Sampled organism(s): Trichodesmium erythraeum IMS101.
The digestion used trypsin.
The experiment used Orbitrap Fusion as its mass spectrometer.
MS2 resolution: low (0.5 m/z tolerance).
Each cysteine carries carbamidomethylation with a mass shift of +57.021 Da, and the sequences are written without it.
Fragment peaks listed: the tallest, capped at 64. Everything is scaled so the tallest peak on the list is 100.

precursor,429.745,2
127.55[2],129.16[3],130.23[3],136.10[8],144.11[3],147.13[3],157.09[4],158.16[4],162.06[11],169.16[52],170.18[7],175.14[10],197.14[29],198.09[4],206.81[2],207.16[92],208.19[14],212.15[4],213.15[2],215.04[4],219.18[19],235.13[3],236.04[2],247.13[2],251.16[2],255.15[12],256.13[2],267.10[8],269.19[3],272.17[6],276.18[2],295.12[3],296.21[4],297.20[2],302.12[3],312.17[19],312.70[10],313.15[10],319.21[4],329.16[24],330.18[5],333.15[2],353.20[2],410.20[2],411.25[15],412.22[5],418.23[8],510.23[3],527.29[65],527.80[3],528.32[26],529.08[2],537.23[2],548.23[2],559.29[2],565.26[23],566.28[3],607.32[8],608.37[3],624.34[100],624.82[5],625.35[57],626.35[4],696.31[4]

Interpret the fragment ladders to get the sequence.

The precursor at m/z 429.745, charge 2+, has a neutral mass of 857.475 Da.

y ladder (C-terminus first), start = water + proton (19.018):
y1 175.14: +156.12 = R
y2 272.17: +97.03 = P
y3 329.16: +56.99 = G
y5 527.29: +198.13 = a gap that fits P + T, or V + V (order open)
y6 624.34: +97.05 = P
Gap between the last y ion and the whole peptide (MH+): 234.14 = a gap that fits A + Y, or F + S, or H + P, or M(+15.99) + S (order open)

That gives [gap 234.14]P[gap 198.13]GPR; these steps do not settle the rest.

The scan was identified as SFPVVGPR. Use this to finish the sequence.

SF accounts for the 234.14 gap (calc. 234.100).
VV accounts for the 198.13 gap (calc. 198.137).
The whole peptide comes to 857.476 Da, against 857.475 measured.

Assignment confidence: 99%
Assigned peaks: 624.34 is y6; 207.16 is a2; 527.29 is y5; 329.16 is y3; 312.17 is y3-17; 411.25 is y4-17; 255.15 is y2-17; 175.14 is y1; 312.70 is y6(2+); 607.32 is y6-17; 272.17 is y2; 412.22 is y4-17 13C; 158.16 is y1-17; 157.09 is y1-18; 235.13 is b2; 608.37 is y6-17 13C; 559.29 is a6